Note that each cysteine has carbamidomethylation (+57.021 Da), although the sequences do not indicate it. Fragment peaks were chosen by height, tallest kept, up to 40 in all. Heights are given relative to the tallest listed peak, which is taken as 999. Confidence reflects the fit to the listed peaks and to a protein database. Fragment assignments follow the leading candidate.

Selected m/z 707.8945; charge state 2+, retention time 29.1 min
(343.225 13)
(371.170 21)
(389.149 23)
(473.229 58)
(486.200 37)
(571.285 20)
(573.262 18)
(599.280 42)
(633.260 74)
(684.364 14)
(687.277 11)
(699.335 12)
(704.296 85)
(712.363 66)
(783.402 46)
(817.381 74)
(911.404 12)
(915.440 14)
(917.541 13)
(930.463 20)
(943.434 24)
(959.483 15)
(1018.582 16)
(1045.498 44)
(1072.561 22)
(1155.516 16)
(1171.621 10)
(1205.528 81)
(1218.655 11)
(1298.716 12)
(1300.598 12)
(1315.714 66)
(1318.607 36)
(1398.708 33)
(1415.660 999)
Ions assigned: 343.225 y3; 917.541 y8; 1018.582 y9; 1218.655 y11; 1315.714 y12; 959.483 b9; 1072.561 b10; 1171.621 b11; 1298.716 y12-NH3
Ranking:
  VPAETFNTVIVPK 90%
Elemental formula: C66H107N15O19
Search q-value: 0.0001
Protein match: MGS-like domain-containing protein (PDIGIT_LOCUS3977, A0A9W4U7X1)
Residues: 396-408
Measured neutral mass: 1413.774 Da
Specificity: one end was not made by the enzyme
Residues whose order the peaks leave open: A3-E4, F6-V9, P12-K13

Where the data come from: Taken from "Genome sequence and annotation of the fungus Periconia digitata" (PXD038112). The material is from Periconia digitata. Sample details: strain: Y3 (CNCM I-4278); material: mycelium. The protease here was trypsin. Measured on timsTOF Pro.